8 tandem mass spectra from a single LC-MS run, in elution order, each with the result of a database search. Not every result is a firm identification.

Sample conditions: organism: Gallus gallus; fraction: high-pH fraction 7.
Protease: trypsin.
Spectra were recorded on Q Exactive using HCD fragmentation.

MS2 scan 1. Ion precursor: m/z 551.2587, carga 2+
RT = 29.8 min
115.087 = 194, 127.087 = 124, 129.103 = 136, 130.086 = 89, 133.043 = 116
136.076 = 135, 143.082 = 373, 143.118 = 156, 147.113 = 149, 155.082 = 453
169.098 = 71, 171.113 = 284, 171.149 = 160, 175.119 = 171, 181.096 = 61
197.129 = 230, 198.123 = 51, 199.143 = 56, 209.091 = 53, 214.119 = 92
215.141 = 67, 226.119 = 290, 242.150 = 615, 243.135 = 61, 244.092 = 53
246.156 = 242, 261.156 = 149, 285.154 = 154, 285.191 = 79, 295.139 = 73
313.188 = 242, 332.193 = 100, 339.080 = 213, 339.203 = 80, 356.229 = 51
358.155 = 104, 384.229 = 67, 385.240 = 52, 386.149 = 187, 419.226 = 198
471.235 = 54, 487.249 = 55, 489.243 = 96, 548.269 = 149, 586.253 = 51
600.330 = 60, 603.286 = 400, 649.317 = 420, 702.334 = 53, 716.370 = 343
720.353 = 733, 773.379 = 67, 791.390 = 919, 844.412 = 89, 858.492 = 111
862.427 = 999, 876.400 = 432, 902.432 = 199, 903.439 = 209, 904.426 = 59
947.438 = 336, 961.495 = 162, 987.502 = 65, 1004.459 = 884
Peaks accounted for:
  175.119 y(1)
  246.156 y(2)
  489.243 y(4)
  603.286 y(5)
  716.370 y(6)
  876.400 y(7)
  947.438 y(8)
  1004.459 y(9)
  155.082 b(2)
  226.119 b(3)
  386.149 b(4)
  471.235 y(4)-H2O
  586.253 y(5)-NH3
  127.087 a(2)
  198.123 a(3)
  358.155 a(4)
  133.043 imm. C(cam)
First choice: PGAC[Carbamidomethyl]INNEAR
Posterior probability: 0.99

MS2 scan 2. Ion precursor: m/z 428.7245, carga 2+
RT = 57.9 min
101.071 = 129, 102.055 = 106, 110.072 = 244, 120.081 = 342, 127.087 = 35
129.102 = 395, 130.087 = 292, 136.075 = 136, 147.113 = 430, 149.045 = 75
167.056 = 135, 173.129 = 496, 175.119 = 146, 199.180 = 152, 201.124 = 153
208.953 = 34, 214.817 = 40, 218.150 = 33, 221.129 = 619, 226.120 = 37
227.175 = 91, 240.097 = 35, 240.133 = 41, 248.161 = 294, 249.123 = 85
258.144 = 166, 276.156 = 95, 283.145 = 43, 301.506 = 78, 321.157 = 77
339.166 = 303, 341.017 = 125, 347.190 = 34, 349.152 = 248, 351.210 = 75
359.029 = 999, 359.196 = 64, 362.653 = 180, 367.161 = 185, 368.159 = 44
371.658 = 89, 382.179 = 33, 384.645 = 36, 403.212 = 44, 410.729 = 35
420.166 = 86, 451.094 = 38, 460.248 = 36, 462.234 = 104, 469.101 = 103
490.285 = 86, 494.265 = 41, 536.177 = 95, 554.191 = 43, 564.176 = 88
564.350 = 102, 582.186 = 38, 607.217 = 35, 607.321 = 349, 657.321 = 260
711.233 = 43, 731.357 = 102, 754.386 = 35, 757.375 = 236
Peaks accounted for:
  147.113 y(1)
  218.150 y(2)
  460.248 y(4)
  607.321 y(5)
  754.386 y(6)
  249.123 b(2)
  129.102 y(1)-H2O
  130.087 y(1)-NH3
  201.124 y(2)-NH3
  221.129 a(2)
  101.071 imm. Q
  120.081 imm. F
First choice: TFFNQAK as its M+1 isotope
Posterior probability: 0.98

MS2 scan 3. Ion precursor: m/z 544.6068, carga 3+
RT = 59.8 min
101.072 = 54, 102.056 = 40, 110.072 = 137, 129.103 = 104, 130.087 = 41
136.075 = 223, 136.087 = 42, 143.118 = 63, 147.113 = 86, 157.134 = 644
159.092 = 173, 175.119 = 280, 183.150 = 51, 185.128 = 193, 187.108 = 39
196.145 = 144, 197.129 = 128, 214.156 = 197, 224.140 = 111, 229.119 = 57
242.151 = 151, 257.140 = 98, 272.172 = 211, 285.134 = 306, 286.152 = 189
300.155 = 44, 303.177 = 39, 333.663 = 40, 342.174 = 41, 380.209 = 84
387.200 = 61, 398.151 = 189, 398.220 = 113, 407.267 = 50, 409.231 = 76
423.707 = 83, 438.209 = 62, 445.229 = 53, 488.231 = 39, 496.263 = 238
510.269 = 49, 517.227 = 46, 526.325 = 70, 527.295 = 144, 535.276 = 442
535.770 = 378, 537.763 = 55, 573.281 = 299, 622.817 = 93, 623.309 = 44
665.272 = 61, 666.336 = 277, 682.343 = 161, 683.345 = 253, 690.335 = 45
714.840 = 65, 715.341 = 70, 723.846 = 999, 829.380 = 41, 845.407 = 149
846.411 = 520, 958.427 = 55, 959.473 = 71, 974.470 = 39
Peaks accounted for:
  175.119 y(1)
  846.411 y(6)
  423.707 y(6) 2+
  488.231 y(7) 2+
  537.763 y(8) 2+
  573.281 y(9) 2+
  622.817 y(10) 2+
  666.336 y(11) 2+
  723.846 y(12) 2+
  185.128 b(2)
  300.155 b(3)
  286.152 y(2)-H2O
  829.380 y(6)-NH3
  958.427 y(7)-NH3
  714.840 y(12)-H2O 2+
  157.134 a(2)
  187.108 internal SV
  229.119 internal ID
  101.072 imm. Q
  102.056 imm. E
  715.341 y(12)-H2O 2+ isotope
First choice: AIDSVAVEEQERER as its M+1 isotope
Posterior probability: 0.99

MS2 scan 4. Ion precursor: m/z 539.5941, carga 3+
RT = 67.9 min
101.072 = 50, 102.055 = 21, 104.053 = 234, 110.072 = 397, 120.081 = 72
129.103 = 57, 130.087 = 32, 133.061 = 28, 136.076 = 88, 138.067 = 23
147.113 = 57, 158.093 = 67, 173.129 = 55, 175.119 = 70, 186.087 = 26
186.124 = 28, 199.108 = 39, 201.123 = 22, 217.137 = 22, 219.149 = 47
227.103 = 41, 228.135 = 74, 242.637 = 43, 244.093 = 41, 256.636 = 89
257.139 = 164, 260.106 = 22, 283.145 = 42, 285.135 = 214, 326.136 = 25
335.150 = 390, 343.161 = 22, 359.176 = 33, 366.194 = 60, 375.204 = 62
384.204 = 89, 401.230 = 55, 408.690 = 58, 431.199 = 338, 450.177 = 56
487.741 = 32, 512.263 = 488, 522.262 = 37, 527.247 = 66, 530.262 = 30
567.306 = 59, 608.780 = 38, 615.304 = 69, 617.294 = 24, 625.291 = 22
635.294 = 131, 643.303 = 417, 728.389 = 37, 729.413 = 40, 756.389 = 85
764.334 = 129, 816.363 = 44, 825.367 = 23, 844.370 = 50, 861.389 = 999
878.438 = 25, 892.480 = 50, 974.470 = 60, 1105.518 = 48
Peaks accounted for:
  175.119 y(1)
  335.150 y(2)
  450.177 y(3)
  635.294 y(4)
  764.334 y(5)
  861.389 y(6)
  431.199 y(6) 2+
  974.470 y(7)
  487.741 y(7) 2+
  1105.518 y(8)
  617.294 y(9) 2+
  285.135 b(2)
  384.204 b(3)
  512.263 b(4)
  256.636 b(4) 2+
  643.303 b(5)
  756.389 b(6)
  158.093 y(1)-NH3
  844.370 y(6)-NH3
  608.780 y(9)-NH3 2+
  366.194 b(3)-H2O
  625.291 b(5)-H2O
  257.139 a(2)
  615.304 a(5)
  728.389 a(6)
  199.108 internal PE-CO
  227.103 internal PE
  228.135 internal VQ
  260.106 internal QM
  359.176 internal VQM
  375.204 internal FVQ
  527.247 internal PEK[Carbamidomethyl]D
  101.072 imm. Q
  102.055 imm. E
  104.053 imm. M
  110.072 imm. H
  120.081 imm. F
First choice: HFVQMLPEK[Carbamidomethyl]DC[Carbamidomethyl]R
Posterior probability: 0.90

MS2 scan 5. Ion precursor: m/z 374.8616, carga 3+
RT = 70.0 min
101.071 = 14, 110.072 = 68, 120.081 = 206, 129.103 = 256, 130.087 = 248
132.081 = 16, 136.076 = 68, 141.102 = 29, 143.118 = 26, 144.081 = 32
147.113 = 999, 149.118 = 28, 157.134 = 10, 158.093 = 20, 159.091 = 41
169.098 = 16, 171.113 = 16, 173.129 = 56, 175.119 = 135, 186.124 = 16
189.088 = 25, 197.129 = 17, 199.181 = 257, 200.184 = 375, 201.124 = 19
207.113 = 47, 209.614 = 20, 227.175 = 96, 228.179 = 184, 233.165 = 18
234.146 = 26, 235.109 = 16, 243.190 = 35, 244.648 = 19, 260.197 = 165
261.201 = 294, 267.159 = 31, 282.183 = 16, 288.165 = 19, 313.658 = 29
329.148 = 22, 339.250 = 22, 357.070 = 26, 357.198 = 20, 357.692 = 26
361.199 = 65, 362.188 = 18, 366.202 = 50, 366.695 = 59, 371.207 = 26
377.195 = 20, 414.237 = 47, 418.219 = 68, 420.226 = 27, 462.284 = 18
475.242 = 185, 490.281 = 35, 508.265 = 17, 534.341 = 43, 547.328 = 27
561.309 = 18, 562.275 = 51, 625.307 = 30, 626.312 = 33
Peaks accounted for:
  175.119 y(1)
  361.199 y(2)
  418.219 y(3)
  209.614 y(3) 2+
  475.242 y(4)
  562.275 y(5)
  171.113 b(1)
  414.237 b(3)
  561.309 b(4)
  158.093 y(1)-NH3
  282.183 b(2)-NH3
  141.102 b(2)-H2O 2+
  143.118 a(1)
  120.081 imm. F
  159.091 imm. W
First choice: [Carbamidomethyl]-LKDFSGGWR
Posterior probability: 0.40
Alternative assignments: LK[Carbamidomethyl]DFSGGWR (0.35)
Too few site-determining ions to place the modification firmly.

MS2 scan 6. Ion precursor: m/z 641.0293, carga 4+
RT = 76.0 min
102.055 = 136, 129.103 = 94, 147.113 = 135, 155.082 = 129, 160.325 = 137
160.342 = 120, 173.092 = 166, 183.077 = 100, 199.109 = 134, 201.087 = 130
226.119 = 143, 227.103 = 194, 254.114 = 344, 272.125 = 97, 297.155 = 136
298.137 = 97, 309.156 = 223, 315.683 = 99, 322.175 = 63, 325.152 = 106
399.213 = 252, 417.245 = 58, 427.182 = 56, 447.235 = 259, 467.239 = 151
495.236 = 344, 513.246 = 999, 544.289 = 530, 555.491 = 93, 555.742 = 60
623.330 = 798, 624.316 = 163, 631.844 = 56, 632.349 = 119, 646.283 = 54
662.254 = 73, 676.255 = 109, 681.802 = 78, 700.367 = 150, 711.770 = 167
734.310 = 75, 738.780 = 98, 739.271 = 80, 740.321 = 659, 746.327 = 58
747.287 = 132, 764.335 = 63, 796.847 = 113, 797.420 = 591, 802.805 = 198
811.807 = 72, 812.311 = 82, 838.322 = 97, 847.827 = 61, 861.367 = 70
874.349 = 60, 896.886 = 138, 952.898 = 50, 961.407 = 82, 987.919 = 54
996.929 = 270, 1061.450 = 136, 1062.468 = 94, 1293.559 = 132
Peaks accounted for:
  147.113 y(1)
  417.245 y(5)
  322.175 y(7) 2+
  700.367 y(8)
  797.420 y(9)
  399.213 y(9) 2+
  646.283 y(14) 2+
  681.802 y(15) 2+
  746.327 y(16) 2+
  796.847 y(17) 2+
  861.367 y(18) 2+
  896.886 y(19) 2+
  961.407 y(20) 2+
  996.929 y(21) 2+
  1061.450 y(22) 2+
  201.087 b(2)
  272.125 b(3)
  129.103 y(1)-H2O
  952.898 y(20)-NH3 2+
  987.919 y(21)-H2O 2+
  183.077 b(2)-H2O
  254.114 b(3)-H2O
  325.152 b(4)-H2O
  102.055 a(1)
  173.092 a(2)
  226.119 internal APG
  297.155 internal AAPG
  427.182 internal PEAE
First choice: EAAAPEAEAETEAGEQAAPGPEAAGAK + a calcium ion in place of two protons (+37.947 Da) (site open)
Posterior probability: 0.90

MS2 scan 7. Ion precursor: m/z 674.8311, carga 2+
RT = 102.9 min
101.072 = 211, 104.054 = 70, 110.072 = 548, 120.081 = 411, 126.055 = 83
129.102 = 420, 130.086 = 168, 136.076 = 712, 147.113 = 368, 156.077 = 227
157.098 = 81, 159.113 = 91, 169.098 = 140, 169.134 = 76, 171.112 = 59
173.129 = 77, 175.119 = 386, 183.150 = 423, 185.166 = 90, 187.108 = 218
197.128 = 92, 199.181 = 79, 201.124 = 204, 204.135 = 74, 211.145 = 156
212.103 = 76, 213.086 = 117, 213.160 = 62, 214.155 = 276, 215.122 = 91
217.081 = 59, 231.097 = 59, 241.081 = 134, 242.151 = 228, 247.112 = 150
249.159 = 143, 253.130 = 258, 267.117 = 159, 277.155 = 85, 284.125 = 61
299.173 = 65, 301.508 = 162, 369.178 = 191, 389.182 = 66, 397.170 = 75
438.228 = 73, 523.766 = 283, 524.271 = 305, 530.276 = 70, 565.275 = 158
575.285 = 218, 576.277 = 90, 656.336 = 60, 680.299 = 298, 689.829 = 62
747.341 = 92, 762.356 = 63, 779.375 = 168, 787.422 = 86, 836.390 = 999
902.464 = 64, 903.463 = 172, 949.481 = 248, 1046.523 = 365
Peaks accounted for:
  175.119 y(1)
  565.275 y(4)
  680.299 y(5)
  779.375 y(6)
  836.390 y(7)
  949.481 y(8)
  1046.523 y(9)
  523.766 y(9) 2+
  187.108 b(2)
  169.098 b(2)-H2O
  284.125 b(3)-H2O
  159.113 a(2)
  120.081 imm. F
  524.271 y(9) 2+ isotope
First choice: VSDPIGVDEFNR as its M+1 isotope
Posterior probability: 0.99

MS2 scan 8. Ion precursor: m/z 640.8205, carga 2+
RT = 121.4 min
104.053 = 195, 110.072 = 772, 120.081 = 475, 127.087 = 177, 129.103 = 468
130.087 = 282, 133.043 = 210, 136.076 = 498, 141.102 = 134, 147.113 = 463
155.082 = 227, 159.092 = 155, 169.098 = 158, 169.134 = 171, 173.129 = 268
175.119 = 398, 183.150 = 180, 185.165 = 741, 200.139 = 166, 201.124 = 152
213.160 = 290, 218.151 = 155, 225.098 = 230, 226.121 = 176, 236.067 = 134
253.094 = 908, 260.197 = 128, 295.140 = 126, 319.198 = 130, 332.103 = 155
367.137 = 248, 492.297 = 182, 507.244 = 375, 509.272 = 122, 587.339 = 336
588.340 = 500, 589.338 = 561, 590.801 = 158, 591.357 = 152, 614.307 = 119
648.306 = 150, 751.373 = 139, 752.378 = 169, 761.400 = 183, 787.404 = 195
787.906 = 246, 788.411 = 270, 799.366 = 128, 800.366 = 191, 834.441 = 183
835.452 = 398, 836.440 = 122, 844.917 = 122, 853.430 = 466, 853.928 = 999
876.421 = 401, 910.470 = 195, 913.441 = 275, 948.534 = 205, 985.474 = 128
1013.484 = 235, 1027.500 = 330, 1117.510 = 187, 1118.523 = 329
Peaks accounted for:
  175.119 y(1)
  648.306 y(5)
  761.400 y(6)
  876.421 y(7)
  1013.484 y(8)
  507.244 y(8) 2+
  155.082 b(2)
  127.087 a(2)
  110.072 imm. H
  159.092 imm. W
First choice: GPIHDITWEGR
Posterior probability: 0.90